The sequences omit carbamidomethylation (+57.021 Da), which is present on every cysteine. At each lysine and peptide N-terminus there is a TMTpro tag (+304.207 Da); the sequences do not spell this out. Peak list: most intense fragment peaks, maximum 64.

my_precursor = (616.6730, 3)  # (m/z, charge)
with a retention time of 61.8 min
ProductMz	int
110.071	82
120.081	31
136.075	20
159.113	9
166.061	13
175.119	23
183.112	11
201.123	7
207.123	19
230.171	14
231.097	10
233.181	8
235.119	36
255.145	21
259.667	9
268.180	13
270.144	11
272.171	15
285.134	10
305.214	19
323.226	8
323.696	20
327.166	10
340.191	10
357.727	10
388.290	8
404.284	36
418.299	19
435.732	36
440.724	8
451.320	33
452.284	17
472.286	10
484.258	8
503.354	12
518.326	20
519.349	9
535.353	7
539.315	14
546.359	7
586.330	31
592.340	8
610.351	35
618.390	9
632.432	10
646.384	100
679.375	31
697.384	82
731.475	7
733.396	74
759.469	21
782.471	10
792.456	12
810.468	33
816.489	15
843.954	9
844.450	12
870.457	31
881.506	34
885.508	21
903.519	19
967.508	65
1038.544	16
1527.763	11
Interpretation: FSASLAPHFNSLPR
Match confidence: 0.99
Other candidates: none
Monoisotopic mass: 1847.0015 Da | Precursor error: -2.3 ppm | Cleavages seen: 12 of 13 | Precursor neutral mass: 1846.997 Da
Assignments: {"110.07": "imm(H)", "120.08": "imm(F)", "175.12": "y1", "183.11": "internal SL-H2O", "201.12": "internal SL", "207.12": "internal PH-CO", "235.12": "internal PH", "255.15": "y2-NH3", "272.17": "y2", "285.13": "internal HF", "305.21": "cleaved tag", "435.73": "y7++", "452.28": "b1", "472.29": "y4", "484.26": "y8++", "539.32": "b2", "586.33": "y5", "592.34": "b3-H2O", "610.35": "b3", "679.38": "b4-H2O", "697.38": "b4", "733.40": "y6", "782.47": "a5", "792.46": "b5-H2O", "810.47": "b5", "870.46": "y7", "881.51": "b6", "967.51": "y8", "1038.54": "y9"}

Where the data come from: The biological material was derived from Homo sapiens. Recorded for this sample: material: cells. Enzyme: trypsin. The technique used to fragment the peptides was HCD.